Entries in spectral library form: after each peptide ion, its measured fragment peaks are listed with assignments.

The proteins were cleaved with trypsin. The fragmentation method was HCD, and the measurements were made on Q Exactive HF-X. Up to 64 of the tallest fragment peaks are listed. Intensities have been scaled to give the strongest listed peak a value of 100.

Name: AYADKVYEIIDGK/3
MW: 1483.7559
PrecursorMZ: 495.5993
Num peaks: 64
120.083 4
129.104 47 y1-H2O
130.088 4 y1-NH3
136.077 100 imm(Y)
145.099 3
147.115 8 y1
169.136 2
173.094 3
175.121 4
185.167 9
186.126 4 y2-H2O
187.147 6
199.183 2
204.137 34 y2
207.115 83 a2
215.141 2
217.086 3
218.152 2
226.122 8
235.111 18 b2
237.126 7
244.132 7 int. DK
245.079 4
250.122 4
265.121 2 int. YE-CO
274.190 3
293.118 4 int. YE
297.159 6
300.948 3
315.171 6 int. ADK
319.165 22 y3
343.204 3 int. DKV
392.182 3
396.230 8
406.202 4 int. YEI
414.239 17 y4-H2O
421.259 3
432.247 14 y4
532.810 9 y9++
535.307 4
545.333 12 y5
546.345 3
577.308 5
590.325 6 y10++
611.321 3
616.837 3 y11-H2O++
625.843 21 y11++
629.329 4
648.341 3 b6
658.460 5
674.382 9 y6
706.349 4
707.370 8 y12++
726.430 4
777.423 5
818.489 4
819.434 4 y7-H2O
837.445 32 y7
881.404 3
936.516 16 y8
940.443 3 b8
952.444 4
1047.535 3
1196.522 3
Estimated probability: 99%